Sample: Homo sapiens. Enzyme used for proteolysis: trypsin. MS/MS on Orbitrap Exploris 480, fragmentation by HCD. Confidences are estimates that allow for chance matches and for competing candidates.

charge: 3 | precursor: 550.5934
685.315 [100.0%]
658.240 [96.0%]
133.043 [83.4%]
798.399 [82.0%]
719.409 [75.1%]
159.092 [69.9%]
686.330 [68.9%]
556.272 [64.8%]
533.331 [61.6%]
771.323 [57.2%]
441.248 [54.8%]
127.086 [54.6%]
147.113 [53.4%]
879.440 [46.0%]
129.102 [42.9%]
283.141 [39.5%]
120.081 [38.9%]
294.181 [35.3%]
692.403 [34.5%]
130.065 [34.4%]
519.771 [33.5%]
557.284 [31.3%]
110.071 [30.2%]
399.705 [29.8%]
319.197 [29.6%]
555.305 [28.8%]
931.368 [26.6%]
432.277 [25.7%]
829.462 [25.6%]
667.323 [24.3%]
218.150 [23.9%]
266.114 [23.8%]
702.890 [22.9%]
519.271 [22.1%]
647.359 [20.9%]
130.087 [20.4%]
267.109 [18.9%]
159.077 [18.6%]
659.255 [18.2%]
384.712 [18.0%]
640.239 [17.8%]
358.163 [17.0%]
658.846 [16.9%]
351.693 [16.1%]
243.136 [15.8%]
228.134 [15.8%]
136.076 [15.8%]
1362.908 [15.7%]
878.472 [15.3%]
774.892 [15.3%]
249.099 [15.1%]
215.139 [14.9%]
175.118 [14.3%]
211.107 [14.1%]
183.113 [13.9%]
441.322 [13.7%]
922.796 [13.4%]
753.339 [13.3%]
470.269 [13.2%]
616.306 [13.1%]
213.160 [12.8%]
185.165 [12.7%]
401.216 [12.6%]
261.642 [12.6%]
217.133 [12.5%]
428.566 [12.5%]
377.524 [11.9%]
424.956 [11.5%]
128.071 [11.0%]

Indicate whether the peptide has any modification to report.
Yes. What should be reported: carbamidomethylation on C7.

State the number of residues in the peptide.
The peptide is 13 residues long.

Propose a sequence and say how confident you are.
{"EHFDELC[+57.0215]WTLTAK": 0.99}

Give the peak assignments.
110.071 (immonium H); 120.081 (immonium F); 129.102 (y1-H2O); 130.087 (y1-NH3); 133.043 (immonium C(cam)); 147.113 (y1); 159.092 (immonium W); 218.150 (y2); 249.099 (b2-H2O); 267.109 (b2); 319.197 (y3); 351.693 (y6-NH3 2+); 358.163 (internal DEL); 401.216 (internal WTL); 432.277 (y4); 533.331 (y5); 640.239 (b5-H2O); 658.240 (b5); 719.409 (y6); 771.323 (b6); 879.440 (y7); 931.368 (b7)

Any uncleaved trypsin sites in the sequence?
Zero.

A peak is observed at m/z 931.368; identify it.
The peak at m/z 931.368 comes from b7, that is, the first 7 residues (EHFDELC), charge 1+.

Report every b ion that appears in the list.
b2, b5, b6 and b7.

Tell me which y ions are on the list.
y1, y2, y3, y4, y5, y6 and y7.